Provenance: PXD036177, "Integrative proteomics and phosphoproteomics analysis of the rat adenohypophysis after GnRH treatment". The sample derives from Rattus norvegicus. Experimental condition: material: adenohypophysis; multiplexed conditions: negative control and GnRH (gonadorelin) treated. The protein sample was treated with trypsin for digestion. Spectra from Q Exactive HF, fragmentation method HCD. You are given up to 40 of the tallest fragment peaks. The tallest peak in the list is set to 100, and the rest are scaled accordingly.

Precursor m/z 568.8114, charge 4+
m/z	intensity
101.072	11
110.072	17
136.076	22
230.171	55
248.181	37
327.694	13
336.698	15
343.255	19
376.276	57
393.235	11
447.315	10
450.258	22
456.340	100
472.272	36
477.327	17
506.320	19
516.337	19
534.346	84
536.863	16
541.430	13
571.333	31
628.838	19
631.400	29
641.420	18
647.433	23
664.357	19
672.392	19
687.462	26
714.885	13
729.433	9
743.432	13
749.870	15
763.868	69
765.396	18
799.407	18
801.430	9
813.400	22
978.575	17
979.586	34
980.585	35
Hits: {"[TMT6plex]-NQVTATTADGSTQVIGTK[TMT6plex], carrying a sodium ion in place of a proton (+21.982 Da) at an undetermined site": "90%"}
Protein: Dihydrolipoyl dehydrogenase, mitochondrial (Dld, Q6P6R2); Precursor neutral mass: 2271.216 Da
Peaks accounted for: y3 534.346 | y1 376.276 | whole tag 230.171 | b2 472.272 | b3 571.333 | y4 647.433 | y3-H2O 516.337 | b4 672.392 | y11^2+ 664.357 | y10^2+ 628.838 | y13^2+ 765.396 | y2 477.327 | y12^2+ 714.885 | b5 743.432 | Imm-Q 101.072